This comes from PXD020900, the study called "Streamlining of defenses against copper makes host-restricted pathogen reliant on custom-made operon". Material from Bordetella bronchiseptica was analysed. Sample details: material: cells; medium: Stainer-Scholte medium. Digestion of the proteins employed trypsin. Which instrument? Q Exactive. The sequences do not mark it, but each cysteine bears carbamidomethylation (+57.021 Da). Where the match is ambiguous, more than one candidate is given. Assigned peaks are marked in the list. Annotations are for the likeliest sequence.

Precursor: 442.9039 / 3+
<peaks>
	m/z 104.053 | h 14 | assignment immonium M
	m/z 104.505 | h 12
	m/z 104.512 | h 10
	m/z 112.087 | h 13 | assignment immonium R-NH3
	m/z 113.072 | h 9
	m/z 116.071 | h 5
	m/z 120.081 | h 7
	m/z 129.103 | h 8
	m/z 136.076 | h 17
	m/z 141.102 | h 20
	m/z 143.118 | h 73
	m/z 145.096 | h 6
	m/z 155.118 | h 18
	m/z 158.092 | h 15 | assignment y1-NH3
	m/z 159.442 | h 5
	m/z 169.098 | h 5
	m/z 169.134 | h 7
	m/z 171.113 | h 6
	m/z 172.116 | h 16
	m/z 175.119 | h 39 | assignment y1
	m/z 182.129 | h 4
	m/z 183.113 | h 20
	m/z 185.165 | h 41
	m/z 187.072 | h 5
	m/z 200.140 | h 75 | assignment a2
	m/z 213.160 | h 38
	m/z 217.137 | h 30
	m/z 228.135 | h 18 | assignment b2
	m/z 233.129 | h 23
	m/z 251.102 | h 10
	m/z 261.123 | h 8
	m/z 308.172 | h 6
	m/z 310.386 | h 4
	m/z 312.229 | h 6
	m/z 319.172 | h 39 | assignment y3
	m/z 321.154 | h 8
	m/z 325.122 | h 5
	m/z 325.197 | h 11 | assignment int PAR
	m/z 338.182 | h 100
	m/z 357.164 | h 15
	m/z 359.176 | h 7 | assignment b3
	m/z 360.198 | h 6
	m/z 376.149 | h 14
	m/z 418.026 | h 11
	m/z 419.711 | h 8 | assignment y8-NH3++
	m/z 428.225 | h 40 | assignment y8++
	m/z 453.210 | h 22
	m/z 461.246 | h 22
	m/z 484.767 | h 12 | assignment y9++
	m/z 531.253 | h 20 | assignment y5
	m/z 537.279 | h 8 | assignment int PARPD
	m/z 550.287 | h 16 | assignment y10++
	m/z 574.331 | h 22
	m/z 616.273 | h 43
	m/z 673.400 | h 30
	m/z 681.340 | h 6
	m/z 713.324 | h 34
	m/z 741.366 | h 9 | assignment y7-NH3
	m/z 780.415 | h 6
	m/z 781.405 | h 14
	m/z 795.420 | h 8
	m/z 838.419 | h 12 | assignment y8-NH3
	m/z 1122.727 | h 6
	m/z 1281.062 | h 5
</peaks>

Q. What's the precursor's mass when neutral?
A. 1325.690 Da, from (m/z − 1.00728) × 3.

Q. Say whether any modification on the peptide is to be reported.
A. The answer is no.

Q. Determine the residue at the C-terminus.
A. Arginine [R].

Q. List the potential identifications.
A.
1) NLMIPARPDGSR, 99%
Likely also present: VLVLTGAGR (2+), giving 213.160 [b2] | 312.229 [b3] | 360.198 [y4] | 461.246 [y5] | 574.331 [y6] | 673.400 [y7]